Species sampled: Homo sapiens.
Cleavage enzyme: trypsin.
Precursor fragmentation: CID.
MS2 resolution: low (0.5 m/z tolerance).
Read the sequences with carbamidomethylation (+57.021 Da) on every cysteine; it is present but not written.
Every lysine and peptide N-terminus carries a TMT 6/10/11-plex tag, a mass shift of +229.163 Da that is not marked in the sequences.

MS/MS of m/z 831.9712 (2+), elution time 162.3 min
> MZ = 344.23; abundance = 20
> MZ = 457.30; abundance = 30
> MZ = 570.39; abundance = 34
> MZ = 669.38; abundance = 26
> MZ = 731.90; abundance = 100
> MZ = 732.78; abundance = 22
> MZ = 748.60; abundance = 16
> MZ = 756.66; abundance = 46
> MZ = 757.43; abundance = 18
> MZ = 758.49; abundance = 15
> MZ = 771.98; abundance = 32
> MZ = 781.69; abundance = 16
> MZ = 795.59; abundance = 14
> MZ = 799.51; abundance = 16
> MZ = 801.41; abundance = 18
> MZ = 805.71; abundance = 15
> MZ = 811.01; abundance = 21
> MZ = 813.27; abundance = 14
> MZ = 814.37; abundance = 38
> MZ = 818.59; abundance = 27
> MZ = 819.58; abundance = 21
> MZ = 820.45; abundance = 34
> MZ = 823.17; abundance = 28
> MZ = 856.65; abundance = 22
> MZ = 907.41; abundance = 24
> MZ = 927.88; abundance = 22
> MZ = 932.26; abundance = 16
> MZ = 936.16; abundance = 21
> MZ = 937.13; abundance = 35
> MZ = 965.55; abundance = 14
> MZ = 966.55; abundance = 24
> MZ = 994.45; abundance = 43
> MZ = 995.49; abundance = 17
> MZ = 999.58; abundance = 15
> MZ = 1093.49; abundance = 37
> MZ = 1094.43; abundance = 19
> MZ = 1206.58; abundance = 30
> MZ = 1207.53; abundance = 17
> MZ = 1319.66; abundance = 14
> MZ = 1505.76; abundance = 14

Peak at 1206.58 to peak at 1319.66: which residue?
The two peaks differ by 113.08; this matches leucine or isoleucine (L/I), residue mass 113.08.

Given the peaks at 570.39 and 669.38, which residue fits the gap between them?
Observed 98.99, residue mass 99.07, matched to valine (V).

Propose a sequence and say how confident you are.
1. NLLVSGWWGFVR (prob. 99%)

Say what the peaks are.
344.23 b1, 457.30 b2, 570.39 b3, 669.38 b4, 823.17 precursor-H2O++, 907.41 y7, 994.45 y8, 995.49 y8 M+1, 999.58 b7, 1093.49 y9, 1094.43 y9 M+1, 1206.58 y10, 1207.53 y10 M+1, 1319.66 y11

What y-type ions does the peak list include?
y7, y8, y9, y10 and y11.